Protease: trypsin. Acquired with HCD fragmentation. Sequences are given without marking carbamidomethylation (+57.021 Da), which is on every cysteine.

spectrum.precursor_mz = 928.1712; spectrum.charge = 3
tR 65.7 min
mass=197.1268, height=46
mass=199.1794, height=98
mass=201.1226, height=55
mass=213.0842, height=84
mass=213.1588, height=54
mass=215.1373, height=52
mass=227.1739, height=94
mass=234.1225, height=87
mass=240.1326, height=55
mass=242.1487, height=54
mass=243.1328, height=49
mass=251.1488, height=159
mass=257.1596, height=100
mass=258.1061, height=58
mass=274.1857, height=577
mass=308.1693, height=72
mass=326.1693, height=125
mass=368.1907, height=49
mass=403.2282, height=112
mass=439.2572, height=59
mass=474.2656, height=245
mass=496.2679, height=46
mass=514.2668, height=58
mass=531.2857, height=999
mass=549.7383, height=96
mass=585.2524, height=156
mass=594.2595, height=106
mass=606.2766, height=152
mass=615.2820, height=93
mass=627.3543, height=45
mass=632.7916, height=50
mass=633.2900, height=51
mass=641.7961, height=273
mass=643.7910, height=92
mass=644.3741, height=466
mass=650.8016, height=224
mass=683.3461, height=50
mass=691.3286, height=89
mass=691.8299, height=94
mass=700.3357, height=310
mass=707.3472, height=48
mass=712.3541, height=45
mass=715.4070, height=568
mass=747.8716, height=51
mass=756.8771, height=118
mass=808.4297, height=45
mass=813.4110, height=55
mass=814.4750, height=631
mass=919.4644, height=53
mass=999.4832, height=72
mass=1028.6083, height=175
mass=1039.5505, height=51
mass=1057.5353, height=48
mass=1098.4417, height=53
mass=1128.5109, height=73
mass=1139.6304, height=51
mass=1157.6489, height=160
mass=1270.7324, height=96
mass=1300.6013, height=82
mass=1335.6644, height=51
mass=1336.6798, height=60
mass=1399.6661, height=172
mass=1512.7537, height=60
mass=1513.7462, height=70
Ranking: {"IAGCLHM[+15.9949]TVETAVLIETLVALGAEVR": "fairly high"}
Modified residues: oxidation on M7
Calculated mass: 2781.4769 Da
Cleavages seen: 15 of 25
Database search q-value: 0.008
Measured neutral mass: 2781.492 Da
Explained peaks: {"531.2857": "y5", "814.4750": "y8", "274.1857": "y2", "715.4070": "y7", "644.3741": "y6", "700.3357": "b13 2+", "641.7961": "b12-H2O 2+", "474.2656": "y4", "650.8016": "b12 2+", "1028.6083": "y10", "1399.6661": "b13", "1157.6489": "y11", "251.1488": "LH internal", "606.2766": "b11-H2O 2+", "756.8771": "b14 2+", "403.2282": "y3", "257.1596": "y2-NH3", "199.1794": "LI-CO internal", "1270.7324": "y12", "227.1739": "LI internal", "691.8299": "b13-H2O 2+ M+1", "615.2820": "b11 2+", "691.3286": "b13-H2O 2+", "1300.6013": "b12", "1128.5109": "b10", "1513.7462": "b14 M+1", "1512.7537": "b14", "258.1061": "GAE internal", "201.1226": "TV internal", "213.1588": "VL internal", "242.1487": "b3", "919.4644": "b17-H2O 2+", "215.1373": "TL internal", "1139.6304": "y11-H2O", "747.8716": "b14-H2O 2+", "1335.6644": "b13-CH4SO", "243.1328": "IE internal", "197.1268": "TL-H2O internal"}